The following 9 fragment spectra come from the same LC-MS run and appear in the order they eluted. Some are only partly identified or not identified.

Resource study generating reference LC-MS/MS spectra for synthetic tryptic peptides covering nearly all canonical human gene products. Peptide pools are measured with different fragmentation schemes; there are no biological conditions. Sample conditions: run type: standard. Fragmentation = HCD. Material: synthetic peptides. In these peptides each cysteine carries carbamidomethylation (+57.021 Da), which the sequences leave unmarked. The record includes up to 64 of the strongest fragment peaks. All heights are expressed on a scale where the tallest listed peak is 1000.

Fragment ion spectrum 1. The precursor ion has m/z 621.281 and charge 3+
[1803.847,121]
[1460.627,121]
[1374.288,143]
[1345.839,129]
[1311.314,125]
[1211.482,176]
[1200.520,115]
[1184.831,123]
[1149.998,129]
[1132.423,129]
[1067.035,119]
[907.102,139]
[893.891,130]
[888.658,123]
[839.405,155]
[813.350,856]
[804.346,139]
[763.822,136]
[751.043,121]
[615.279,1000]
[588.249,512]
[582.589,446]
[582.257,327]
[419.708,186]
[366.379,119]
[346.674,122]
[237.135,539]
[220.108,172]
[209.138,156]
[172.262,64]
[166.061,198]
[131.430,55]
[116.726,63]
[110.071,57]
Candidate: VHTGQKPFQCNECEK [low]
Measured neutral mass: 1860.821 Da
Assigned peaks:
110.071  immonium H
209.138  a_2
237.135  b_2
615.279  prec-18(3+)
804.346  y_13-18(2+)
813.350  y_13(2+)
1211.482  y_9

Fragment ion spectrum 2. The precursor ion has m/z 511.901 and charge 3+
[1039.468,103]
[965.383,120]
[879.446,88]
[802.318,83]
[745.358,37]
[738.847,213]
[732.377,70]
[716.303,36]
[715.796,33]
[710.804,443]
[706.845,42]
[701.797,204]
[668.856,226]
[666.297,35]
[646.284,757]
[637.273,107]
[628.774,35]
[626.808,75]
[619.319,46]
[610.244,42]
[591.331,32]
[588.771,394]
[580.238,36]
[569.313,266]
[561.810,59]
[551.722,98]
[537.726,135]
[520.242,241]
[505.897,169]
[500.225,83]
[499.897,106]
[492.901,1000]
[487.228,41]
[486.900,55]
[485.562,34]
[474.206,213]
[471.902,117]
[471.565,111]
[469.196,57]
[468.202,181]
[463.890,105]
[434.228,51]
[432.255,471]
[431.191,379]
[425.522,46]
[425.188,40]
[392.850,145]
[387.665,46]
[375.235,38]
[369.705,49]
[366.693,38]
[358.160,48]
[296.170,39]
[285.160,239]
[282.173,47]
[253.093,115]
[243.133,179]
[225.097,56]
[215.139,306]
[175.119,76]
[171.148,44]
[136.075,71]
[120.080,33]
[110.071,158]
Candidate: LEDHCFYHGTVR [high]
Modifications: only the fixed ones; Intensity explained: 64%; Bond coverage: 10 of 11; Measured neutral mass: 1532.681 Da
Assigned peaks:
110.071  immonium H
120.080  immonium F
136.075  immonium Y
175.119  y_1
215.139  a_2
225.097  internal DH-28
243.133  b_2
253.093  internal DH
285.160  y_5(2+)
358.160  b_3
366.693  y_6(2+)
375.235  y_3
392.850  y_9(3+)
431.191  y_10(3+)
432.255  y_4
474.206  y_11(3+)
505.897  prec-18(3+)
520.242  y_8(2+)
551.722  b_8(2+)
569.313  y_5
580.238  b_9(2+)
588.771  y_9(2+)
637.273  y_10-18(2+)
646.284  y_10(2+)
701.797  y_11-18(2+)
710.804  y_11(2+)
732.377  y_6
802.318  b_6
879.446  y_7
965.383  b_7
1039.468  y_8

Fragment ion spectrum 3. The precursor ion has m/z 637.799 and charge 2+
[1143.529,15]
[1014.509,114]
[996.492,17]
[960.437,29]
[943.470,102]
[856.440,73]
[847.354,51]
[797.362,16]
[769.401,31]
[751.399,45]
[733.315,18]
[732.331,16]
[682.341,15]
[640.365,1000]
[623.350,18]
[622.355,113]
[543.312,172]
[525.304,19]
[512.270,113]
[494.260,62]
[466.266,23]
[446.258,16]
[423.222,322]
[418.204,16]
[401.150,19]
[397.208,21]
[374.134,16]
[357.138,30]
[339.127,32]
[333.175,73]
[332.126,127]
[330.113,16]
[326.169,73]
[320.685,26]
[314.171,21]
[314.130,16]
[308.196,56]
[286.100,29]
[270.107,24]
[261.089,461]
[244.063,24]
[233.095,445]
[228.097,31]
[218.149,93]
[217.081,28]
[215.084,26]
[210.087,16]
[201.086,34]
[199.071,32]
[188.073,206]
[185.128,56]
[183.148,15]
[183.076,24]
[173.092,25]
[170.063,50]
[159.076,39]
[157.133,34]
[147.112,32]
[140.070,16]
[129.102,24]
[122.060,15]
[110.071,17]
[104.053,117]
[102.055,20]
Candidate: MEASSEPPLDAK [high]
Modifications: none; Intensity explained: 79%; Bond coverage: 10 of 11; Measured neutral mass: 1273.583 Da
Assigned peaks:
102.055  immonium E
104.053  immonium M
129.102  y_1-18
147.112  y_1
159.076  internal AS
173.092  internal EA-28
183.076  internal EA-18
199.071  internal SE-18
201.086  internal EA
217.081  internal SE
218.149  y_2
233.095  a_2
261.089  b_2
308.196  internal PPL
320.685  y_6(2+)
326.169  internal PLD
332.126  b_3
333.175  y_3
397.208  internal PLDA
401.150  b_4-18
423.222  internal PPLD
446.258  y_4
494.260  internal PPLDA
525.304  y_5-18
543.312  y_5
622.355  y_6-18
640.365  y_6
751.399  y_7-18
769.401  y_7
856.440  y_8
943.470  y_9
996.492  y_10-18
1014.509  y_10

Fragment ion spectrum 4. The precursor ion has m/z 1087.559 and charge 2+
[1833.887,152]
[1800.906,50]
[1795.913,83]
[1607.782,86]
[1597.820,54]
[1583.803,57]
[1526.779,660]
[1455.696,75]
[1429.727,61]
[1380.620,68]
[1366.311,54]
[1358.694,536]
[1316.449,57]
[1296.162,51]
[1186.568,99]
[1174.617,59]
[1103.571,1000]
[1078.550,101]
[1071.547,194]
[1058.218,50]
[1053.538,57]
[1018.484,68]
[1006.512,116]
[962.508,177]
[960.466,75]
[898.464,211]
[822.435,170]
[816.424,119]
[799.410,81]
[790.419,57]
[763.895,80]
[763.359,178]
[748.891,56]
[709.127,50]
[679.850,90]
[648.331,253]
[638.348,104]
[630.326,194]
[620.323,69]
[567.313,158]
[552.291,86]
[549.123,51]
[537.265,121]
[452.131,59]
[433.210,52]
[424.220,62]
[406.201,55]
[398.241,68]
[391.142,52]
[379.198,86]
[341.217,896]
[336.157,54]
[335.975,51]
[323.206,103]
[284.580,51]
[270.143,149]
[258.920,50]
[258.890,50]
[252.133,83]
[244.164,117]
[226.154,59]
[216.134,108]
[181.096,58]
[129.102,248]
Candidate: YSKPTAPAPSAPPSPSAPEPPK [high]
Modifications: none; Intensity explained: 79%; Bond coverage: 14 of 21; Measured neutral mass: 2173.103 Da
Assigned peaks:
129.102  y_1-18
216.134  internal SK
226.154  y_2-18
244.164  y_2
252.133  internal PTA-18
270.143  internal PTA
323.206  y_3-18
341.217  y_3
379.198  b_3
398.241  internal KPTA
424.220  internal PAPSA
537.265  internal PSAPPS
552.291  y_11(2+)
567.313  y_5
630.326  b_6-18
638.348  y_6
648.331  b_6
679.850  y_14(2+)
763.895  y_16(2+)
799.410  y_17(2+)
816.424  b_8
822.435  y_8
898.464  y_19(2+)
962.508  y_20(2+)
1006.512  y_10
1053.538  b_11-18
1071.547  b_11
1078.550  prec-18(2+)
1103.571  y_11
1174.617  y_12
1358.694  y_14
1429.727  y_15
1526.779  y_16
1597.820  y_17
1795.913  y_19
1833.887  b_19

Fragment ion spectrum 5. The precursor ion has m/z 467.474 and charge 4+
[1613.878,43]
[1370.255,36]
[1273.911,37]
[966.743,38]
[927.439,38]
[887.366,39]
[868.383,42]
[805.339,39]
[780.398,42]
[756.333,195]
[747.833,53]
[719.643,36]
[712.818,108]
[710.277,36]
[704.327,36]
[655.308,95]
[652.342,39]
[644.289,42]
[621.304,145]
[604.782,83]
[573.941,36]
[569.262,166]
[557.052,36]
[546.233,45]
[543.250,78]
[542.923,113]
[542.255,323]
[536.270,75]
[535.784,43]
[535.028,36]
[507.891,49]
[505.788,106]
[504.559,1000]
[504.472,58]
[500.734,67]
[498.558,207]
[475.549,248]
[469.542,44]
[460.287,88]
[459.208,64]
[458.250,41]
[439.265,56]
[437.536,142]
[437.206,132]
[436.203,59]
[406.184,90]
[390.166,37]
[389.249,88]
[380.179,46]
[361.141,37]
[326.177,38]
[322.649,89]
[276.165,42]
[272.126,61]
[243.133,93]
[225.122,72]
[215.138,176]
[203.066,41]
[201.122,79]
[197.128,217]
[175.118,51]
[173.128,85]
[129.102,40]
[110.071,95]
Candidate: ELLSDTAHLNETHCAR [high]
Modifications: only the fixed ones; Intensity explained: 58%; Bond coverage: 12 of 15; Measured neutral mass: 1865.867 Da
Assigned peaks:
110.071  immonium H
173.128  internal LS-28
175.118  y_1
201.122  internal LS
203.066  internal SD
215.138  a_2
225.122  b_2-18
243.133  b_2
272.126  y_4(2+)
322.649  y_5(2+)
406.184  y_3
437.206  y_11(3+)
475.549  y_12(3+)
500.734  y_8(2+)
504.559  y_13(3+)
542.255  y_14(3+)
543.250  y_4
569.262  y_9(2+)
604.782  y_10(2+)
644.289  y_5
655.308  y_11(2+)
712.818  y_12(2+)
756.333  y_13(2+)
887.366  y_7

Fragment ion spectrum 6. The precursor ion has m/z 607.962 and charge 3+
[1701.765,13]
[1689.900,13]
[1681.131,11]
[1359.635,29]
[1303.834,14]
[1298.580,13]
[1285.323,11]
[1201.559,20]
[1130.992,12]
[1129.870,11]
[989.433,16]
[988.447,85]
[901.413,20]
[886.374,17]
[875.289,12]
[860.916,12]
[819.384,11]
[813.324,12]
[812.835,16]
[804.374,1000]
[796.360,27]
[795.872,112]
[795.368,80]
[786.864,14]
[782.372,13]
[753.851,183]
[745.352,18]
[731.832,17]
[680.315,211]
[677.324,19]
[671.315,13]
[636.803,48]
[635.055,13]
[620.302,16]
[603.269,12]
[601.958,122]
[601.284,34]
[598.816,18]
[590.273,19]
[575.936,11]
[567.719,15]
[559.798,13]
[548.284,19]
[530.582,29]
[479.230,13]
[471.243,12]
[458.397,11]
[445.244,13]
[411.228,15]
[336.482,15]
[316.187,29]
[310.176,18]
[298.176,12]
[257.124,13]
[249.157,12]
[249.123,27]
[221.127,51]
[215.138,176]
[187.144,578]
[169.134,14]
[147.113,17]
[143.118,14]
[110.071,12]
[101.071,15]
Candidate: TITFSANVSSHEHTYK [high]
Modifications: none; Intensity explained: 85%; Bond coverage: 13 of 15; Measured neutral mass: 1820.864 Da
Assigned peaks:
110.071  immonium H
147.113  y_1
187.144  a_2
215.138  b_2
221.127  internal TF-28
249.123  internal TF
298.176  b_3-18
310.176  y_2
316.187  b_3
411.228  y_3
445.244  b_4-18
548.284  y_4
601.284  y_10(2+)
601.958  prec-18(3+)
636.803  y_11(2+)
671.315  y_12-18(2+)
677.324  y_5
680.315  y_12(2+)
753.851  y_13(2+)
795.368  y_14-18(2+)
795.872  y_14-18(2+) isotope
804.374  y_14(2+)
860.916  y_15(2+)
901.413  y_7
988.447  y_8
1201.559  y_10
1359.635  y_12

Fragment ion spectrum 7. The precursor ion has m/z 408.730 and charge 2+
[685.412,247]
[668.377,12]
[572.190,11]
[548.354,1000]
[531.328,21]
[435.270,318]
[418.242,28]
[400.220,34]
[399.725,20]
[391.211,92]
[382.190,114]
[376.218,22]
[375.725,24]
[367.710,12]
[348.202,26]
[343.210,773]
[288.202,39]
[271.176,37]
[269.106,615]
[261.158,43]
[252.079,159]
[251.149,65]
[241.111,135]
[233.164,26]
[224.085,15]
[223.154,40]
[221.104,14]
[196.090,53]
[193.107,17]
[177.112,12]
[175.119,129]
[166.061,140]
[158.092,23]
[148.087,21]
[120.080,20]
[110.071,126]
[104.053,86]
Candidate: MHLFIR [high]
Modifications: none; Intensity explained: 86%; Bond coverage: 5 of 5; Measured neutral mass: 815.445 Da
Assigned peaks:
104.053  immonium M
110.071  immonium H
120.080  immonium F
158.092  y_1-17
175.119  y_1
223.154  internal HL-28
233.164  internal LF-28
241.111  a_2
251.149  internal HL
261.158  internal LF
269.106  b_2
271.176  y_2-17
288.202  y_2
343.210  y_5(2+)
382.190  b_3
399.725  prec-18(2+)
400.220  prec-17(2+)
418.242  y_3-17
435.270  y_3
531.328  y_4-17
548.354  y_4
685.412  y_5

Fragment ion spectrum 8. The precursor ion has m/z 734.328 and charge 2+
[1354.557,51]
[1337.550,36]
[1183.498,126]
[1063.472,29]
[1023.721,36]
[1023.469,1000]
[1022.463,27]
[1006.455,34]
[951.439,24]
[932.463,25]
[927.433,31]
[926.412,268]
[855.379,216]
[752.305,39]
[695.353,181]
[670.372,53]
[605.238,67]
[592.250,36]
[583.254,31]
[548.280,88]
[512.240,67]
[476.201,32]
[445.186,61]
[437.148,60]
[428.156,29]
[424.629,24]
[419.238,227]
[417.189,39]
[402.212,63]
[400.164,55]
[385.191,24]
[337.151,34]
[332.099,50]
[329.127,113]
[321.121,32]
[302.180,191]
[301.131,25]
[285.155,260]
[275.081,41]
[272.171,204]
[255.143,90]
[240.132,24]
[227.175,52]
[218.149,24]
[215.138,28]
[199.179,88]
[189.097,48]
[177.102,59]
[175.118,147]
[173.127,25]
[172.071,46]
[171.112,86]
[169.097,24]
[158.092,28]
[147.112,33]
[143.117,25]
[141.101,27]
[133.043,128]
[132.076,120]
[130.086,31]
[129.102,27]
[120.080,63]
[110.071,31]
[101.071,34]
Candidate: LGNCPACFEFPR [high]
Modifications: only the fixed ones; Intensity explained: 75%; Bond coverage: 11 of 11; Measured neutral mass: 1466.641 Da
Assigned peaks:
120.080  immonium F
133.043  immonium C(cam)
141.101  internal PA-28
143.117  a_2
158.092  y_1-17
169.097  internal PA
171.112  b_2
172.071  internal GN
175.118  y_1
255.143  y_2-17
272.171  y_2
275.081  internal NC
285.155  b_3
329.127  internal CPA
332.099  internal GNC
402.212  y_3-17
417.189  a_4
419.238  y_3
428.156  b_4-17
437.148  internal CFE
445.186  b_4
512.240  y_8(2+)
548.280  y_4
583.254  y_9-18(2+)
592.250  y_9(2+)
605.238  internal PACFE
695.353  y_5
752.305  internal PACFEF
855.379  y_6
926.412  y_7
1023.469  y_8
1183.498  y_9
1354.557  y_11

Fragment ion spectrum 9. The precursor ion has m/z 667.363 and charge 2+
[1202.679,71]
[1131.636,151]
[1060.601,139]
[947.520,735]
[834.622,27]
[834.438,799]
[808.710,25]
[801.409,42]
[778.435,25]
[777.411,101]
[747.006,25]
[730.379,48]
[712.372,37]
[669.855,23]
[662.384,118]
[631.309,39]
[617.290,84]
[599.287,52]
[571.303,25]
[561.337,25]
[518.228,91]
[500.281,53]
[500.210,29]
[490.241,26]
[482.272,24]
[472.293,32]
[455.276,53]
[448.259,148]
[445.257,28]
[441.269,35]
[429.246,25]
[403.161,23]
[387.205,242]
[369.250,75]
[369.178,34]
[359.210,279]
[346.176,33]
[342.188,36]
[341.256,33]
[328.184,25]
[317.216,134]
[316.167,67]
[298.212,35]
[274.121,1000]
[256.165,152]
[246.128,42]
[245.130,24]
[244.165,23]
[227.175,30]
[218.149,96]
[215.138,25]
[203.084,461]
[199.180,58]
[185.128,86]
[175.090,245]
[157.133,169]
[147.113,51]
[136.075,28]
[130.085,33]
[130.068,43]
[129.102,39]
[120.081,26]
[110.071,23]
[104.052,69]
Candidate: MAAILGDTIMVAK [high]
Modifications: none; Intensity explained: 84%; Bond coverage: 12 of 12; Measured neutral mass: 1332.711 Da
Assigned peaks:
104.052  immonium M
129.102  y_1-18
130.085  y_1-17
147.113  y_1
157.133  internal AI-28
175.090  a_2
185.128  internal AI
199.180  internal IL-28
203.084  b_2
215.138  internal TI
218.149  y_2
227.175  internal IL
245.130  internal IM
246.128  a_3
256.165  internal AAI
274.121  b_3
298.212  internal AIL
317.216  y_3
346.176  internal TIM
359.210  a_4
369.250  internal AAIL
387.205  b_4
448.259  y_4
472.293  a_5
482.272  b_5-18
500.281  b_5
561.337  y_5
662.384  y_6
777.411  y_7
834.438  y_8
947.520  y_9
1060.601  y_10
1131.636  y_11
1202.679  y_12